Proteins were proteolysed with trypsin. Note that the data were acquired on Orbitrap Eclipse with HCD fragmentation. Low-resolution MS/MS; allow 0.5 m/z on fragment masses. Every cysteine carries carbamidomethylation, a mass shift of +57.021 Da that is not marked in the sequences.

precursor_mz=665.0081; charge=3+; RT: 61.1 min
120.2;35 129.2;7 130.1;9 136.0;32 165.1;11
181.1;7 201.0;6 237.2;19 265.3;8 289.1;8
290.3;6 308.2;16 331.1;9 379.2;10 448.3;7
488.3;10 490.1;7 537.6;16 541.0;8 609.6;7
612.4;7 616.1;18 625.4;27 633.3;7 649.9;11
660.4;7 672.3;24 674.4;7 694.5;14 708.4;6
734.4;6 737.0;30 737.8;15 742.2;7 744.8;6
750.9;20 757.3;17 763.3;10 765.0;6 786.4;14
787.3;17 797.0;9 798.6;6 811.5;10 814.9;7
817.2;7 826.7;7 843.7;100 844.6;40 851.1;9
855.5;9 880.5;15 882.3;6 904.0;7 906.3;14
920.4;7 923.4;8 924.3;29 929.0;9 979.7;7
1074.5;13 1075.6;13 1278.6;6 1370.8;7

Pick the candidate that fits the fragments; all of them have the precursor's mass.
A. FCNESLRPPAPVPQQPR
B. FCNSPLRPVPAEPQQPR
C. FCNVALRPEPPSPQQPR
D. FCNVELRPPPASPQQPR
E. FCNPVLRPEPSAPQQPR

Choice D (FCNVELRPPPASPQQPR). Matched b and y ions by option: 8 for A, 8 for B, 9 for C, 15 for D and 9 for E.

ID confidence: 99%
Peaks accounted for: 120.2 (F immonium), 308.2 (b2), 537.6 (y10(2+)), 616.1 (y11(2+) or y16(3+)), 625.4 (y5), 633.3 (b5-NH3), 672.3 (y12(2+)), 737.0 (y13(2+)), 763.3 (b6), 786.4 (y14(2+)), 843.7 (y15(2+)), 880.5 (y8), 923.4 (y16(2+)), 1074.5 (y10)